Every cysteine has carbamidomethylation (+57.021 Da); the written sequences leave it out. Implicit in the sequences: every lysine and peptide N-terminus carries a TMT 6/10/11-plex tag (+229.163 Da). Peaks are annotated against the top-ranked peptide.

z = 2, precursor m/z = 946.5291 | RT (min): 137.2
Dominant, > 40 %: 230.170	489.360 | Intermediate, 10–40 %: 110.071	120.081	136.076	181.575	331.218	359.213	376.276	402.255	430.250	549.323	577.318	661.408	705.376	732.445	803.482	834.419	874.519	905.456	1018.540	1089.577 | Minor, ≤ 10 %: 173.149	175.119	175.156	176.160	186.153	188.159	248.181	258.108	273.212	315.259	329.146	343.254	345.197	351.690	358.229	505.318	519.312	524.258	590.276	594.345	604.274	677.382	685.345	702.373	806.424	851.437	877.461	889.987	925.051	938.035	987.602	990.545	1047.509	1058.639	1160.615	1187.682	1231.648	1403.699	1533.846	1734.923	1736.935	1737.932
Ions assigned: 489.36 = y2, 661.41 = y4, 732.45 = y5, 803.48 = y6, 874.52 = y7, 987.60 = y8, 1058.64 = y9, 1187.68 = y10, 594.35 = y10^2+, 1533.85 = y13, 359.21 = b1, 430.25 = b2, 577.32 = b3, 705.38 = b4, 834.42 = b5, 905.46 = b6, 1018.54 = b7, 1089.58 = b8, 1160.62 = b9, 1231.65 = b10, 1403.70 = b12, 331.22 = a1, 402.26 = a2, 549.32 = a3, 677.38 = a4, 806.42 = a5, 877.46 = a6, 990.55 = a7, 258.11 = internal-QE, 329.15 = internal-QEA, 120.08 = imm. F, 230.17 = tag ion
Likeliest peptide: EAFQEALAAAGDKL
Conf.: near certain
Modifications: only the fixed ones; Elemental formula: C79[13C]8H140N18[15N]2O26; Error: -1.1 ppm; Bonds covered: 11 of 13; Protein's organism: Mus musculus; Observed mass: 1891.044 Da; Cleavage: one end was not made by the enzyme; Order taken from the database: G11-D12, K13-L14

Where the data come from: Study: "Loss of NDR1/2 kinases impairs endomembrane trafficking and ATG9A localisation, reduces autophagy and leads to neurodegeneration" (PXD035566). Organism(s): Mus musculus. The sample: strain: C57BL/6J background; material: hippocampus; time: postnatal day 20; extract: total proteome (phospho-enrichment flow-through), high-pH reversed-phase fraction; tmt mix: 5 control and 5 Ndr1/2 double knockout hippocampi; fraction: high-pH fraction 4. The sample was digested using trypsin. Instrument = Orbitrap Eclipse; fragmentation = HCD.